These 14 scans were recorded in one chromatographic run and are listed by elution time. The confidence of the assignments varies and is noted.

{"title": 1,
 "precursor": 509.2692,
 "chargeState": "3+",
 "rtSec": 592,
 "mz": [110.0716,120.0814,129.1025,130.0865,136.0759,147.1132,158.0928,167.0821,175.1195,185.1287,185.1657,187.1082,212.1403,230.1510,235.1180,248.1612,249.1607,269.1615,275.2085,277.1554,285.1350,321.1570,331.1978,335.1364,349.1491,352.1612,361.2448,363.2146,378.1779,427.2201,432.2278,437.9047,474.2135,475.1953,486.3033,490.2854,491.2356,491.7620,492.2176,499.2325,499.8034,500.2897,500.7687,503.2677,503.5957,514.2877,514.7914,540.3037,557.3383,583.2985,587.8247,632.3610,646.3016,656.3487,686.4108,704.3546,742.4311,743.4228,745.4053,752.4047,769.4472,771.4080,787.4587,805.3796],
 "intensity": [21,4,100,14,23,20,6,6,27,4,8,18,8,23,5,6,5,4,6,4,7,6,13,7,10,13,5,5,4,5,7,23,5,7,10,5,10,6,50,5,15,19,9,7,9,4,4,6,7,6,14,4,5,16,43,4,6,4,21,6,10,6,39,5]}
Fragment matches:
m/z 147.11: y1
m/z 275.21: y2
m/z 752.40: y6
m/z 514.29: y8++
m/z 587.82: y9++
m/z 656.35: y10++
m/z 437.90: y10+++
m/z 352.16: b3
m/z 499.23: b4
m/z 646.30: b5
m/z 129.10: y1-H2O
m/z 130.09: y1-NH3
m/z 187.11: a2
m/z 503.27: parent-H2O+++
m/z 503.60: parent-NH3+++
m/z 363.21: internal PHK
m/z 110.07: imm. H
m/z 120.08: imm. F
m/z 514.79: y8++ M+1
Candidate: DVHFFKNEPHKK (prob. 0.99)
Monoisotopic mass: 1524.7837 Da; Organism: Methanococcus maripaludis; Precursor neutral mass: 1524.786 Da
Another precursor seems to contribute: TKTPVEITK (2+, m/z 508.80): b2 230.15, y2 248.16, b3 331.20, y3 361.24, y4 490.29, y6 686.41, b7 769.45, y7 787.46

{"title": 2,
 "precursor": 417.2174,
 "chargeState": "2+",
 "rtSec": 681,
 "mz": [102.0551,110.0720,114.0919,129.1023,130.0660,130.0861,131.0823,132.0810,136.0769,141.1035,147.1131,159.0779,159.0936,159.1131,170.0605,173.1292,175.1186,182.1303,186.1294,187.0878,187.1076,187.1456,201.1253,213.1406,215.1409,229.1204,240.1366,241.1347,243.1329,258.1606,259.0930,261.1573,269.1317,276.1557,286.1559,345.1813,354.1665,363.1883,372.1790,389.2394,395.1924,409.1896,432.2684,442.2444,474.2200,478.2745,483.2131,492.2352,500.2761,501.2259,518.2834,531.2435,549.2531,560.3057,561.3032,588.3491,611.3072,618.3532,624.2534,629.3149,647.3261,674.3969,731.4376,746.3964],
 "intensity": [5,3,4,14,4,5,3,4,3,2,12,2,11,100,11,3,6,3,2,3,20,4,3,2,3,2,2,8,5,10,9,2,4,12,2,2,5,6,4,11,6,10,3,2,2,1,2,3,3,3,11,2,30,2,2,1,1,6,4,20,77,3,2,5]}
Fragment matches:
m/z 147.11: y1
m/z 276.16: y2
m/z 389.24: y3
m/z 518.28: y4
m/z 647.33: y5
m/z 746.40: y6
m/z 187.11: b2
m/z 129.10: y1-H2O
m/z 130.09: y1-NH3
m/z 500.28: y4-H2O
m/z 629.31: y5-H2O
m/z 159.11: a2
m/z 201.13: internal VE-CO
m/z 215.14: internal EL-CO
m/z 229.12: internal VE
m/z 243.13: internal EL
m/z 259.09: internal EE
m/z 354.17: internal EEL-H2O
m/z 372.18: internal EEL
m/z 102.06: imm. E
Candidate: SVEELEK (prob. 0.50) / SVEEIEK (prob. 0.50)
Precursor neutral mass: 832.420 Da

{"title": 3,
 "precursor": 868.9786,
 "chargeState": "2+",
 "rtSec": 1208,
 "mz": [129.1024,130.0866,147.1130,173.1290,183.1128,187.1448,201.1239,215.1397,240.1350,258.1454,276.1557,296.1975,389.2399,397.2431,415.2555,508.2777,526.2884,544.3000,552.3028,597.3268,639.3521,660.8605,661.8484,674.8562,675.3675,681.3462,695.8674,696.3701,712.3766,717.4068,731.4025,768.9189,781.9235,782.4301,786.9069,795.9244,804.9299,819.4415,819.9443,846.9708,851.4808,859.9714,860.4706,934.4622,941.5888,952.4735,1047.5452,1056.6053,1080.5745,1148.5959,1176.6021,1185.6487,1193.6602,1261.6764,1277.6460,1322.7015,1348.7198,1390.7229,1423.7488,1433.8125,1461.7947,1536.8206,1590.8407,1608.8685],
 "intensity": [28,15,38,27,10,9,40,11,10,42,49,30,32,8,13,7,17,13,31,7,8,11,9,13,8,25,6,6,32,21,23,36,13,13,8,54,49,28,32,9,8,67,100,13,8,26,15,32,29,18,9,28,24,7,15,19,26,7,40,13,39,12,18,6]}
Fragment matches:
m/z 147.11: y1
m/z 276.16: y2
m/z 389.24: y3
m/z 552.30: y4
m/z 681.35: y5
m/z 952.47: y7
m/z 1080.57: y8
m/z 1193.66: y9
m/z 597.33: y9++
m/z 1322.70: y10
m/z 661.85: y10++
m/z 1423.75: y11
m/z 712.38: y11++
m/z 1536.82: y12
m/z 768.92: y12++
m/z 819.44: y13++
m/z 201.12: b2
m/z 415.26: b4
m/z 544.30: b5
m/z 1056.61: b9
m/z 1185.65: b10
m/z 1348.72: b11
m/z 674.86: b11++
m/z 1461.79: b12
m/z 731.40: b12++
m/z 1590.84: b13
m/z 795.92: b13++
m/z 129.10: y1-H2O
m/z 130.09: y1-NH3
m/z 258.15: y2-H2O
m/z 934.46: y7-H2O
m/z 183.11: b2-H2O
m/z 296.20: b3-H2O
m/z 397.24: b4-H2O
m/z 526.29: b5-H2O
m/z 173.13: a2
m/z 859.97: parent-H2O++
m/z 860.47: parent-NH3++
m/z 187.14: internal TI-CO
m/z 215.14: internal TI
m/z 819.94: y13++ M+1
Candidate: VTITEIKRDEYLEK (prob. 0.99)
Monoisotopic mass: 1735.9356 Da; Organism: Methanococcus maripaludis; Precursor neutral mass: 1735.943 Da

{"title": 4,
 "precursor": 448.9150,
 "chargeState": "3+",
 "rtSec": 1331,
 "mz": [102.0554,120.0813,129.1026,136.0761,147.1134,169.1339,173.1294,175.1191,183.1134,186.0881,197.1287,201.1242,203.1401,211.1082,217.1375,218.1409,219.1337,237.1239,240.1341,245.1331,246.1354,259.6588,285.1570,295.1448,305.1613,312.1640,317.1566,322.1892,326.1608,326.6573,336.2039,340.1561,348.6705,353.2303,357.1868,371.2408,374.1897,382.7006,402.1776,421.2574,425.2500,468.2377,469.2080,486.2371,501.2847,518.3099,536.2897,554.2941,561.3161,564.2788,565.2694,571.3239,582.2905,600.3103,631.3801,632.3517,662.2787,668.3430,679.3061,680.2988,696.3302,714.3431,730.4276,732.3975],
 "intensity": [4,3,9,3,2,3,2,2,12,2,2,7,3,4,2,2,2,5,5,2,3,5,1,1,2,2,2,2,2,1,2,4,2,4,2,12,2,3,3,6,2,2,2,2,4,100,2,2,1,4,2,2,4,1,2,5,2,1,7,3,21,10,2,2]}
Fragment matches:
m/z 322.19: y2
m/z 421.26: y3
m/z 518.31: y4
m/z 259.66: y4++
m/z 714.34: b6
m/z 305.16: y2-NH3
m/z 501.28: y4-NH3
m/z 211.11: b2-H2O
m/z 582.29: b5-H2O
m/z 696.33: b6-H2O
m/z 348.67: b6-H2O++
m/z 102.06: a1
m/z 201.12: a2
m/z 169.13: internal PV-CO
m/z 197.13: internal PV
m/z 353.23: internal PVR
m/z 357.19: internal KNN
m/z 120.08: imm. F
Candidate: EVEKNNIPVRF (prob. 0.99)
Monoisotopic mass: 1343.7197 Da; Organism: Methanococcus maripaludis; Precursor neutral mass: 1343.723 Da

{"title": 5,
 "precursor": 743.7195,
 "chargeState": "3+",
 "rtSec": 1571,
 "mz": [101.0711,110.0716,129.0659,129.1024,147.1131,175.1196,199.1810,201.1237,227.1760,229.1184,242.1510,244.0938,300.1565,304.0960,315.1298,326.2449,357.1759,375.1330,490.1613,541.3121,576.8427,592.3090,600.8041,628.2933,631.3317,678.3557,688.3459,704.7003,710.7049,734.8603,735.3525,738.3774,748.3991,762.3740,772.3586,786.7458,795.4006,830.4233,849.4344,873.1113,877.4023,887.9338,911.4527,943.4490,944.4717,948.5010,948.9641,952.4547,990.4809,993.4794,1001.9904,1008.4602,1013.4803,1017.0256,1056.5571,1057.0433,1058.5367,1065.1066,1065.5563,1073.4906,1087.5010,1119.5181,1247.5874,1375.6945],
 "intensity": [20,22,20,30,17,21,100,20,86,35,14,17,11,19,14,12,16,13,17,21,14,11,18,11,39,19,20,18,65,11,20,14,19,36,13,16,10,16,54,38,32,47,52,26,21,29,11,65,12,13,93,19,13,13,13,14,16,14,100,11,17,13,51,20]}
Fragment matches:
m/z 175.12: y1
m/z 631.33: y5
m/z 762.37: y6
m/z 877.40: y7
m/z 990.48: y8
m/z 1247.59: y11
m/z 1375.69: y12
m/z 688.35: y12++
m/z 887.93: y16++
m/z 952.45: y17++
m/z 1001.99: y18++
m/z 1058.54: y19++
m/z 227.18: b2
m/z 326.24: b3
m/z 943.45: y17-H2O++
m/z 993.48: y18-NH3++
m/z 199.18: a2
m/z 101.07: internal GA-CO
m/z 129.07: internal GA
m/z 201.12: internal VE-CO
m/z 229.12: internal VE
m/z 244.09: internal EN
m/z 304.10: internal DMG
m/z 110.07: imm. H
Candidate: LLVEGENVKGAEIDMGYVHR (prob. 0.99)
Monoisotopic mass: 2228.1260 Da; Organism: Methanococcus maripaludis; Precursor neutral mass: 2228.137 Da

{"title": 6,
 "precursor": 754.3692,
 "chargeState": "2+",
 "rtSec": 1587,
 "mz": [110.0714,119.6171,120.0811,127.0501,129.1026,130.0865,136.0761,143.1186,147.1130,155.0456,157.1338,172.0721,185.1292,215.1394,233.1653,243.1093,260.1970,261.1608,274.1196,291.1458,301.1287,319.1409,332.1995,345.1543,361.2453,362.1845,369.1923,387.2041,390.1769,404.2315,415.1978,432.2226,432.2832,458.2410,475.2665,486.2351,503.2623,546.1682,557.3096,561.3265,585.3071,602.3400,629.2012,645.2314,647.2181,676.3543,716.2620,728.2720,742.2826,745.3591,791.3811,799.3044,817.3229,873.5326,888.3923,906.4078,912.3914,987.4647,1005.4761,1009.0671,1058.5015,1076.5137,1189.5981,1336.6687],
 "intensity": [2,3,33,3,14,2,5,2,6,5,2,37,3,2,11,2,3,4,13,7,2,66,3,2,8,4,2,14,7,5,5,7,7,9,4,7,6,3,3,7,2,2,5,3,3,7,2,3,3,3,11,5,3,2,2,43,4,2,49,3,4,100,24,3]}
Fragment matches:
m/z 147.11: y1
m/z 260.20: y2
m/z 361.25: y3
m/z 432.28: y4
m/z 561.33: y5
m/z 676.35: y6
m/z 791.38: y7
m/z 906.41: y8
m/z 1005.48: y9
m/z 1076.51: y10
m/z 1189.60: y11
m/z 1336.67: y12
m/z 172.07: b2
m/z 319.14: b3
m/z 432.22: b4
m/z 503.26: b5
m/z 129.10: y1-H2O
m/z 130.09: y1-NH3
m/z 888.39: y8-H2O
m/z 987.46: y9-H2O
m/z 1058.50: y10-H2O
m/z 155.05: b2-NH3
m/z 301.13: b3-H2O
m/z 415.20: b4-NH3
m/z 486.24: b5-NH3
m/z 585.31: b6-NH3
m/z 291.15: a3
m/z 404.23: a4
m/z 475.27: a5
m/z 745.36: parent-H2O++
m/z 157.13: internal IA-CO
m/z 185.13: internal IA
m/z 215.14: internal TI
m/z 233.17: internal FI-CO
m/z 261.16: internal FI
m/z 332.20: internal FIA
m/z 120.08: imm. F
Candidate: GNFIAVDDDEATIK (prob. 0.99)
Monoisotopic mass: 1506.7202 Da; Organism: Methanococcus maripaludis; Precursor neutral mass: 1506.724 Da

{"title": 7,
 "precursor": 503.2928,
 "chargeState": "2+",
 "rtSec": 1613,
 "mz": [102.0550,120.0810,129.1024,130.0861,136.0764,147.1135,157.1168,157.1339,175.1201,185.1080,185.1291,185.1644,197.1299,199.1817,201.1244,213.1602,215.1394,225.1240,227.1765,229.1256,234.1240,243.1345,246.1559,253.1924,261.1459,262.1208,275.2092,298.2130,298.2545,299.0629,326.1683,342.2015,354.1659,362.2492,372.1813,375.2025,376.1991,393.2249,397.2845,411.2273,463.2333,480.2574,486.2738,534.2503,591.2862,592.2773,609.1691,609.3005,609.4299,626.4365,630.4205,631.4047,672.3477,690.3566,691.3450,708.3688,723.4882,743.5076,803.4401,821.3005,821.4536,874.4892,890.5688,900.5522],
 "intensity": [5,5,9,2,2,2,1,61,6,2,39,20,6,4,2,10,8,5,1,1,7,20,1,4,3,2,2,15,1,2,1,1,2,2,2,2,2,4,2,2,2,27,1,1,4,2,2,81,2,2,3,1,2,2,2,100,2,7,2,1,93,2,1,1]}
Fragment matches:
m/z 175.12: y1
m/z 246.16: y2
m/z 393.22: y3
m/z 480.26: y4
m/z 609.30: y5
m/z 708.37: y6
m/z 821.45: y7
m/z 411.23: y7++
m/z 185.13: b2
m/z 298.21: b3
m/z 397.28: b4
m/z 376.20: y3-NH3
m/z 463.23: y4-NH3
m/z 591.29: y5-H2O
m/z 592.28: y5-NH3
m/z 690.36: y6-H2O
m/z 691.35: y6-NH3
m/z 803.44: y7-H2O
m/z 157.13: a2
m/z 185.16: internal IV-CO
m/z 199.18: internal II-CO
m/z 213.16: internal IV
m/z 227.18: internal II
m/z 342.20: internal IVE
m/z 102.06: imm. E
m/z 120.08: imm. F
Candidate: AIIVESFAR (prob. 0.99)
Monoisotopic mass: 1004.5655 Da; Precursor neutral mass: 1004.571 Da

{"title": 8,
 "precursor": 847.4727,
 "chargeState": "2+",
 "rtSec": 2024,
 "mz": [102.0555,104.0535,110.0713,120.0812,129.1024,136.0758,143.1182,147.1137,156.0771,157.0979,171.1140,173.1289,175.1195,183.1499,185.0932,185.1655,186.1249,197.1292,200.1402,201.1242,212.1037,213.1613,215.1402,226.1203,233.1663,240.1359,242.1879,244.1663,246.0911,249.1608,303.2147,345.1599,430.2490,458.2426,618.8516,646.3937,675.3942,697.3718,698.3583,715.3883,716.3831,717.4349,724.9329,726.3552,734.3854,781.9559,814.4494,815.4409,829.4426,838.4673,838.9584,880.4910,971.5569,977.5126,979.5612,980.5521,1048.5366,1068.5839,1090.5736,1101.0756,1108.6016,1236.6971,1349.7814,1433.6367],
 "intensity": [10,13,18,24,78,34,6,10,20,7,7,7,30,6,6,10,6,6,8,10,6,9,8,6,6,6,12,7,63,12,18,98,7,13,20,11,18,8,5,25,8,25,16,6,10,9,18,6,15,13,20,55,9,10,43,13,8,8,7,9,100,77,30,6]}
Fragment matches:
m/z 175.12: y1
m/z 303.21: y2
m/z 646.39: y5
m/z 880.49: y7
m/z 979.56: y8
m/z 1108.60: y9
m/z 1236.70: y10
m/z 618.85: y10++
m/z 1349.78: y11
m/z 675.39: y11++
m/z 724.93: y12++
m/z 781.96: y13++
m/z 246.09: b2
m/z 345.16: b3
m/z 458.24: b4
m/z 715.39: b6
m/z 814.45: b7
m/z 977.51: b8
m/z 697.37: b6-H2O
m/z 698.36: b6-NH3
m/z 430.25: a4
m/z 838.47: parent-H2O++
m/z 838.96: parent-NH3++
m/z 185.17: internal VL-CO
m/z 197.13: internal TI-H2O
m/z 213.16: internal VL
m/z 215.14: internal TI
m/z 242.19: internal LK
m/z 102.06: imm. E
m/z 104.05: imm. M
m/z 136.08: imm. Y
Candidate: MNVLKEVYATIEKR (prob. 0.99)
Monoisotopic mass: 1692.9233 Da; Organism: Methanococcus maripaludis; Precursor neutral mass: 1692.931 Da

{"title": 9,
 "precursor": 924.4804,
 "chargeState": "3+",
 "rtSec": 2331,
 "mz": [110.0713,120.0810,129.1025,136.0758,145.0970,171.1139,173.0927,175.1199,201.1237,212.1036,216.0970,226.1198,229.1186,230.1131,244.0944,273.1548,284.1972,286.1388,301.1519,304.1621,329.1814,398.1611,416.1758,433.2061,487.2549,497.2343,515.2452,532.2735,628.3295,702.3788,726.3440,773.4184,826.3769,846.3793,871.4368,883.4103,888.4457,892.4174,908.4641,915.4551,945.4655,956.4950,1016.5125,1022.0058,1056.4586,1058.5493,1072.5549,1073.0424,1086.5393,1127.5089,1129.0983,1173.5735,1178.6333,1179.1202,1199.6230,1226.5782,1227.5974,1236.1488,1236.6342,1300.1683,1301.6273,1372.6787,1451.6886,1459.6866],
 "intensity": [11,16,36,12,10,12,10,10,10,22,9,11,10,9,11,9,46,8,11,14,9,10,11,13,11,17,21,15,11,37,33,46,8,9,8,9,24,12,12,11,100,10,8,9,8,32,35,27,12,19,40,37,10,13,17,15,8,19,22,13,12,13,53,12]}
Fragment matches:
m/z 175.12: y1
m/z 304.16: y2
m/z 433.21: y3
m/z 532.27: y4
m/z 702.38: y6
m/z 773.42: y7
m/z 888.45: y8
m/z 945.47: y9
m/z 1058.55: y10
m/z 1173.57: y11
m/z 1301.63: y12
m/z 1372.68: y13
m/z 1459.69: y14
m/z 908.46: y17++
m/z 1072.55: y20++
m/z 1129.10: y21++
m/z 1178.63: y22++
m/z 173.09: b2
m/z 230.11: b3
m/z 301.15: b4
m/z 416.18: y3-NH3
m/z 515.25: y4-NH3
m/z 628.33: y5-NH3
m/z 956.50: y18-NH3++
m/z 212.10: b3-H2O
m/z 497.23: b6-NH3
m/z 145.10: a2
m/z 273.15: a4
m/z 171.11: internal LG
m/z 201.12: internal LS
m/z 216.10: internal TN
m/z 229.12: internal DL
m/z 244.09: internal QD
m/z 286.14: internal DLG
m/z 329.18: internal ITN
Candidate: ATGANVITNIKDLSAQDLGDAGLVEER picked at isotope +1 (prob. 0.90)
Monoisotopic mass: 2769.4145 Da; Precursor neutral mass: 2770.419 Da (M+1 peak)

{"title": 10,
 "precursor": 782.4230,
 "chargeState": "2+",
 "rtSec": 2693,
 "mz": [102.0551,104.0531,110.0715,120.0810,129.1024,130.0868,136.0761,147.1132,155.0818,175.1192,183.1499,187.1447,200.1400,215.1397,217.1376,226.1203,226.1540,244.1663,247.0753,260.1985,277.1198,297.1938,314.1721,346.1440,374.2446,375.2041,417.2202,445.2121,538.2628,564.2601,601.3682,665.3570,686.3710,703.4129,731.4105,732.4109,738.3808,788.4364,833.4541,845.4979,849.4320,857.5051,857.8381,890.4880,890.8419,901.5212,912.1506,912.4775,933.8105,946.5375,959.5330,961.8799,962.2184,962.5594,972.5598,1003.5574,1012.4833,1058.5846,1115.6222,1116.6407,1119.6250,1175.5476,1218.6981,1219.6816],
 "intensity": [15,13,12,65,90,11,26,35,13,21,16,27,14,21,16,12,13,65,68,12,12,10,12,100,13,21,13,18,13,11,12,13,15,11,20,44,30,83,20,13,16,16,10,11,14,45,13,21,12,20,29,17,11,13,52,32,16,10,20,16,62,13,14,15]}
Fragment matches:
m/z 147.11: y1
m/z 244.17: y2
m/z 375.20: y3
m/z 731.41: y7
m/z 788.44: y8
m/z 901.52: y9
m/z 972.56: y10
m/z 1119.63: y11
m/z 1218.70: y12
m/z 247.08: b2
m/z 346.14: b3
m/z 445.21: b4
m/z 129.10: y1-H2O
m/z 130.09: y1-NH3
m/z 226.15: y2-H2O
m/z 417.22: a4
m/z 314.17: internal DVV
m/z 104.05: imm. M
m/z 120.08: imm. F
Candidate: MDVVFALGGSVLMPK (prob. 0.99)
Monoisotopic mass: 1562.8201 Da; Organism: Methanococcus maripaludis; Precursor neutral mass: 1562.831 Da

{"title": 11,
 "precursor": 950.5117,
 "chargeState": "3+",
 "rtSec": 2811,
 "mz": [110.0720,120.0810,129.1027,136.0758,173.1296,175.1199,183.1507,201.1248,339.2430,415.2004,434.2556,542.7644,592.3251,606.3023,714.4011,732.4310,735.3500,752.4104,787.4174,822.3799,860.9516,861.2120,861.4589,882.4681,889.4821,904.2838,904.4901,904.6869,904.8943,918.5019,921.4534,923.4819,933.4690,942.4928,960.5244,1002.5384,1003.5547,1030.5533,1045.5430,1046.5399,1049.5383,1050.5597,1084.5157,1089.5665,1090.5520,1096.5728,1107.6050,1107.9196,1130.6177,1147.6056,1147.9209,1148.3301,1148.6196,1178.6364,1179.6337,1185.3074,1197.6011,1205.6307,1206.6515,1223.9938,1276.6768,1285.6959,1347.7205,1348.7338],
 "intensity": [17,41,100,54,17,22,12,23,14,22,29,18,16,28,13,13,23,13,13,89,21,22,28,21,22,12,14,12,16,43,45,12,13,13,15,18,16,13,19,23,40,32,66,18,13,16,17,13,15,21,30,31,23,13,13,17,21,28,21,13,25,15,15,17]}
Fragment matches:
m/z 175.12: y1
m/z 732.43: y7
m/z 918.50: y9
m/z 1049.54: y10
m/z 1148.62: y11
m/z 1205.63: y12
m/z 1276.68: y13
m/z 1347.72: y14
m/z 415.20: b3
m/z 1046.54: b8
m/z 787.42: b13++
m/z 1130.62: y11-H2O
m/z 1050.56: b19-H2O++
m/z 120.08: imm. F
m/z 1348.73: y14 M+1
Candidate: LWDIEFKNPVFLAAGVMGETGSALKR (prob. 0.90)
Monoisotopic mass: 2848.4946 Da; Organism: Methanococcus maripaludis; Precursor neutral mass: 2848.513 Da

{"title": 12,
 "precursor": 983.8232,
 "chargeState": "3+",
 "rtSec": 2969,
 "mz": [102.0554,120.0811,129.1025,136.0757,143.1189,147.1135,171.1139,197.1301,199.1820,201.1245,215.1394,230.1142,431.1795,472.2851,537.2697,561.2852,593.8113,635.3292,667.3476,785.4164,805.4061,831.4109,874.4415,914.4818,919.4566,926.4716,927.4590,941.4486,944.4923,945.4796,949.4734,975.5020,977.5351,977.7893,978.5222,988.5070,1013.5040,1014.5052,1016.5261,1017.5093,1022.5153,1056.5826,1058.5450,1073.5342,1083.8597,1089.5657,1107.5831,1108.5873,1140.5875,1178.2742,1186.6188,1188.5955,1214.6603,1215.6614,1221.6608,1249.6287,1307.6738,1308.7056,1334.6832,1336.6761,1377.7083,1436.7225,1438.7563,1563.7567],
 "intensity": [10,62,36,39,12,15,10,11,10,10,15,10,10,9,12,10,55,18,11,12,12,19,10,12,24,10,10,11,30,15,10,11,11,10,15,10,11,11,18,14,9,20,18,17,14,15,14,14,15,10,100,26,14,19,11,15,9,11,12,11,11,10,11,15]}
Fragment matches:
m/z 147.11: y1
m/z 561.29: y5
m/z 805.41: y7
m/z 919.46: y8
m/z 1089.57: y10
m/z 667.35: y12++
m/z 1563.76: y14
m/z 831.41: b7
m/z 944.49: b8
m/z 1073.53: b9
m/z 537.27: b9++
m/z 1186.62: b10
m/z 593.81: b10++
m/z 129.10: y1-H2O
m/z 1107.58: y20-H2O++
m/z 926.47: b8-H2O
m/z 927.46: b8-NH3
m/z 635.33: b11-H2O++
m/z 143.12: internal GI-CO
m/z 171.11: internal GI
m/z 197.13: internal LT-H2O
m/z 201.12: internal TV
m/z 215.14: internal LT
m/z 431.18: internal TVDD
m/z 102.06: imm. E
m/z 120.08: imm. F
Candidate: TNKNMELIELTVDDFPGINMIEGEVK (prob. 0.90)
Monoisotopic mass: 2948.4511 Da; Organism: Methanococcus maripaludis; Precursor neutral mass: 2948.448 Da

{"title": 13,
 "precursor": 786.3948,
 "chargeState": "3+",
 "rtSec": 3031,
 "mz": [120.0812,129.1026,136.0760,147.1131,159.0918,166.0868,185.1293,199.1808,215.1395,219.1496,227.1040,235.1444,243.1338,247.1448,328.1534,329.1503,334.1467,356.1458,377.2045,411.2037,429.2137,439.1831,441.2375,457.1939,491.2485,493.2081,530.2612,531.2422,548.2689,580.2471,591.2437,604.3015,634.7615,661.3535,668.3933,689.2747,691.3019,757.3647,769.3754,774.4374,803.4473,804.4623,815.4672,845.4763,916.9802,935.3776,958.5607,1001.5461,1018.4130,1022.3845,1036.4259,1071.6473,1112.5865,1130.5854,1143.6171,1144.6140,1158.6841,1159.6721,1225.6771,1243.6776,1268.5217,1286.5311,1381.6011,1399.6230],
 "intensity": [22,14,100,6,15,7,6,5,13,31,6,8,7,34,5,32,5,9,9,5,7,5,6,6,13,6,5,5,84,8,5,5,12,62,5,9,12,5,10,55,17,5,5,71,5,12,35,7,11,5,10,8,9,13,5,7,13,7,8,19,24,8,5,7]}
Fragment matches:
m/z 147.11: y1
m/z 377.20: y3
m/z 491.25: y4
m/z 548.27: y5
m/z 661.35: y6
m/z 774.44: y7
m/z 845.48: y8
m/z 958.56: y9
m/z 1071.65: y10
m/z 1158.68: y11
m/z 247.14: b2
m/z 493.21: b4
m/z 580.25: b5
m/z 935.38: b8
m/z 1036.43: b9
m/z 1286.53: b11
m/z 1399.62: b12
m/z 129.10: y1-H2O
m/z 530.26: y5-H2O
m/z 531.24: y5-NH3
m/z 1018.41: b9-H2O
m/z 1268.52: b11-H2O
m/z 1381.60: b12-H2O
m/z 219.15: a2
m/z 185.13: internal LA
m/z 227.10: internal PE
m/z 356.15: internal PEE
m/z 457.19: internal PEET
m/z 120.08: imm. F
m/z 136.08: imm. Y
Candidate: VFMDSPEETYSLLALIGNTEK (prob. 0.99)
Monoisotopic mass: 2356.1508 Da; Organism: Methanococcus maripaludis; Precursor neutral mass: 2356.163 Da

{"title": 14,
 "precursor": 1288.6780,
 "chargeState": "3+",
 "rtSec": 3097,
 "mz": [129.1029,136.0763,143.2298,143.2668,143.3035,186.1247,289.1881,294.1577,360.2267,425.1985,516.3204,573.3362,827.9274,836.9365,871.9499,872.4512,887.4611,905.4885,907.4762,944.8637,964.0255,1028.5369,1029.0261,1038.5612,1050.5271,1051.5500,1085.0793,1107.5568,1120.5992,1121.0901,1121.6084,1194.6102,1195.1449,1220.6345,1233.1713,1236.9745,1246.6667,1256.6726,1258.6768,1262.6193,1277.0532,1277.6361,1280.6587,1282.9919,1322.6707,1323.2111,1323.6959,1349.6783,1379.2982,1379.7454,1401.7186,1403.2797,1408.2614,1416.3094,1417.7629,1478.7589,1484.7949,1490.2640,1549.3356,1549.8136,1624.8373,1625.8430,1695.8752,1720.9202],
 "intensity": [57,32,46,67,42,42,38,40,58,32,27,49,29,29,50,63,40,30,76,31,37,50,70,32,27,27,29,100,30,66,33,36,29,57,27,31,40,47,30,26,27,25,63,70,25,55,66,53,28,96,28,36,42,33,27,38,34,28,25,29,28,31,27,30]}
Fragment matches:
m/z 289.19: y3
m/z 360.23: y4
m/z 516.32: y6
m/z 573.34: y7
m/z 887.46: y10
m/z 1050.53: y11
m/z 1107.56: y12
m/z 1220.63: y13
m/z 1349.68: y14
m/z 1624.84: y16
m/z 1695.88: y17
m/z 294.16: b3
m/z 425.20: b4
m/z 871.95: b17++
m/z 907.48: b18++
m/z 964.03: b19++
m/z 1028.54: b20++
m/z 1085.08: b21++
m/z 1120.60: b22++
m/z 1195.14: y24-H2O++
m/z 827.93: b16-NH3++
m/z 129.10: a2
m/z 1282.99: parent-NH3+++
m/z 136.08: imm. Y
m/z 872.45: b17++ M+1
m/z 1625.84: y16 M+1
Candidate: VGHMGSAKEYQVLGTLAAIELAFKELGYNAEGGVAAAK (prob. 0.90)
Monoisotopic mass: 3862.9928 Da; Organism: Methanococcus maripaludis; Precursor neutral mass: 3863.012 Da

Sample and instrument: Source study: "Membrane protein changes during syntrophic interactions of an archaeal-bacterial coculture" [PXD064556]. The study covers Nitratidesulfovibrio vulgaris str. Hildenborough and Methanococcus maripaludis S2. Recorded for this sample: treatment: monoculture; material: whole cells; medium: CCMA medium, anaerobic, 37 °C; time: stationary phase. Proteolysis was carried out with trypsin. Instrument: Orbitrap Exploris 480; fragmentation: HCD.